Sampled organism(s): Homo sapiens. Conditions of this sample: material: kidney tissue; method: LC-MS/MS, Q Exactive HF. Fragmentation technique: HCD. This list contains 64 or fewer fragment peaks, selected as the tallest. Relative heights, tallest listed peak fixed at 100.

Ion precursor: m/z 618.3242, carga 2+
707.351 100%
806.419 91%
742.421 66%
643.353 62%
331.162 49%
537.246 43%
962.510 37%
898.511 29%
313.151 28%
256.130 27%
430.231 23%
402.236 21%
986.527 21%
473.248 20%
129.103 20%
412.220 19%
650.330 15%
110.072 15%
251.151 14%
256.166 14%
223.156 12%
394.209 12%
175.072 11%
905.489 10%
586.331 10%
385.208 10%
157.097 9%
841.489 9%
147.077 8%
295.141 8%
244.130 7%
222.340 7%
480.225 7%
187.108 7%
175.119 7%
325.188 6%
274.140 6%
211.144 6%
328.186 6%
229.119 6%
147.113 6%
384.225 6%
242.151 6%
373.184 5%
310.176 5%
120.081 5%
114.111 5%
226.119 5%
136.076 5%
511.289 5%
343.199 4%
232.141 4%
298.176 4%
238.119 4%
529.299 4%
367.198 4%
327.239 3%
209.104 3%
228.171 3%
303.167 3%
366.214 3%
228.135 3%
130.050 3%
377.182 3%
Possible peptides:
1. SSVGVVGLGTM[+15.9949]GR	very strong, 99%
Mods: oxidation on M11 | Chemical formula: C50H90N16O18S | Calculated mass: 1234.6340 Da | Error: -0.1 ppm | Intensity explained: 80% | Protein: Peroxisomal bifunctional enzyme (EHHADH, Q08426) | Residues: 298-310 | Species: Homo sapiens | Residues the ladder does not order: T10-M11
Interpreted peaks: 707.351 [y7], 806.419 [y8], 742.421 [y8-CH4SO], 643.353 [y7-CH4SO], 331.162 [b4], 537.246 [y5], 962.510 [y10], 898.511 [y10-CH4SO], 313.151 [b4-H2O], 256.130 [b3-H2O], 430.231 [b5], 402.236 [a5], 473.248 [y10-NH3++], 129.103 [VG-CO internal], 412.220 [b5-H2O], 650.330 [y6], 256.166 [VGV internal], 175.072 [b2], 905.489 [y9], 586.331 [y6-CH4SO], 157.097 [VG internal], 841.489 [y9-CH4SO], 147.077 [a2], 244.130 [SVG internal], 480.225 [y4], 187.108 [SV internal], 175.119 [y1], 274.140 [b3], 226.119 [SVG-H2O internal], 511.289 [b6-H2O], 343.199 [SVGV internal], 232.141 [y2], 529.299 [b6], 303.167 [a4], 228.135 [GLG internal]